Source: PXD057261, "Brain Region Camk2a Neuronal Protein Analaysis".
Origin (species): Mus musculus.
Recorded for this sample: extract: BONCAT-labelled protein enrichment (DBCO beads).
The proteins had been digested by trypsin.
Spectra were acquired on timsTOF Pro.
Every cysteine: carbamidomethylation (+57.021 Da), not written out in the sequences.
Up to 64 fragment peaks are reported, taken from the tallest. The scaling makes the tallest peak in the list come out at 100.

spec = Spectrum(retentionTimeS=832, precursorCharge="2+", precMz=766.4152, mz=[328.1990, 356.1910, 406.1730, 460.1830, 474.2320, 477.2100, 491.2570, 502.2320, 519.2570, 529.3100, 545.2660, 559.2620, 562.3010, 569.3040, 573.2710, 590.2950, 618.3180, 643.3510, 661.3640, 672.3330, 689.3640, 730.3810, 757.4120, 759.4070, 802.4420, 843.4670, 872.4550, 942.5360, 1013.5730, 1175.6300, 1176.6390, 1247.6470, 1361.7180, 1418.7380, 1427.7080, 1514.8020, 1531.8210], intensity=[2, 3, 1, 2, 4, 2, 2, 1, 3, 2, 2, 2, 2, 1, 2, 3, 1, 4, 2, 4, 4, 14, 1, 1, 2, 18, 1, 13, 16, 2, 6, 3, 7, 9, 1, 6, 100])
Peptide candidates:
  IGNAYAVLSNPEKR	99%
Modifications: none; Bonds covered: 9 of 13; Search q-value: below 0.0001; Protein: DnaJ homolog subfamily B member 14 (Dnajb14, Q149L6); Position in protein: 152-165; Protein's organism: Mus musculus; Residues the ladder does not order: N3-A4, P11-R14
Peak labels: [(328.1990, "a4"), (356.1910, "b4"), (406.1730, "int. GNAY"), (502.2320, "b5-17"), (519.2570, "b5"), (529.3100, "y4"), (562.3010, "a6"), (573.2710, "b6-17"), (590.2950, "b6"), (643.3510, "y5"), (661.3640, "a7"), (672.3330, "b7-17"), (689.3640, "b7"), (730.3810, "y6"), (757.4120, "prec-18^2"), (802.4420, "b8"), (843.4670, "y7"), (872.4550, "b9-17"), (942.5360, "y8"), (1013.5730, "y9"), (1176.6390, "y10"), (1361.7180, "y12"), (1418.7380, "y13"), (1531.8210, "prec")]